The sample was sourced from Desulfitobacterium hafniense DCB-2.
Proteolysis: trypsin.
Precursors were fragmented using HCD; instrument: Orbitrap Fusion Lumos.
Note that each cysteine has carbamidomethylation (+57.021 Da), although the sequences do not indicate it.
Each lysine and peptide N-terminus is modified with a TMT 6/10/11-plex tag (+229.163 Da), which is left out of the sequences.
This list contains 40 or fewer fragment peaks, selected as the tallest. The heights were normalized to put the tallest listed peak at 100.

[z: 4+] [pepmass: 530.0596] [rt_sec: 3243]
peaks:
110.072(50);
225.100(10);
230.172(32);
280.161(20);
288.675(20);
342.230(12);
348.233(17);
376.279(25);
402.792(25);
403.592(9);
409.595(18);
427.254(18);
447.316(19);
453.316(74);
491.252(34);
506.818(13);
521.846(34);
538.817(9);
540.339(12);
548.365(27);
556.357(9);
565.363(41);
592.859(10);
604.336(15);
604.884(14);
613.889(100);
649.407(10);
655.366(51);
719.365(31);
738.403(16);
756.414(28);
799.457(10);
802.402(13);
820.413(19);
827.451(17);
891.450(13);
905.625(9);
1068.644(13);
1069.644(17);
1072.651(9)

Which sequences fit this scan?
  M(ox)NIDTAPSHTAKK (confidence 0.98)

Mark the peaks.
376.28 [y1]; 402.79 [y3^2]; 905.63 [y4]; 453.32 [y4^2]; 521.85 [y5^2]; 348.23 [y5^3]; 565.36 [y6^2]; 613.89 [y7^2]; 409.60 [y7^3]; 649.41 [y8^2]; 491.25 [b2]; 604.34 [b3]; 719.37 [b4]; 820.41 [b5]; 891.45 [b6]; 556.36 [y6-H2O^2]; 604.88 [y7-H2O^2]; 427.25 [b2-CH4SO]; 540.34 [b3-CH4SO]; 655.37 [b4-CH4SO]; 756.41 [b5-CH4SO]; 802.40 [b5-H2O]; 827.45 [b6-CH4SO]; 225.10 [internal SH]; 110.07 [immonium H]; 230.17 [whole tag]

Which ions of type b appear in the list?
b2, b3, b4, b5 and b6.

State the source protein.
Cephalosporin hydroxylase (Dhaf_4184, B8FTV0), residues 19 to 31.

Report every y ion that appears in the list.
y1, y3, y4, y5, y6, y7 and y8.

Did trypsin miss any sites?
No cut occurred after K12, so the count is 1.